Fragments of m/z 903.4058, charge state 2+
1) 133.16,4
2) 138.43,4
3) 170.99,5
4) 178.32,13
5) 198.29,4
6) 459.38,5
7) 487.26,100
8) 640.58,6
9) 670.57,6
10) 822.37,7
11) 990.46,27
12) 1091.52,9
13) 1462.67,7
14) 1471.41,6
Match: AGGSAGNEATPAPSTSGMSR (confidence 60%)
Measured neutral mass: 1804.797 Da
Peaks accounted for: 822.37 [y(8)] | 990.46 [y(10)] | 1091.52 [y(11)] | 1462.67 [y(15)]

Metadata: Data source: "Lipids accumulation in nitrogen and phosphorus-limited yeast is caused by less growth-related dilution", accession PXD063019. The study's record names Yarrowia lipolytica and Rhodotorula toruloides. Experimental condition: strain: IFO0880; material: cells; method: label-free data-dependent acquisition, Orbitrap Fusion Lumos. Protease used: trypsin. Fragmentation: HCD.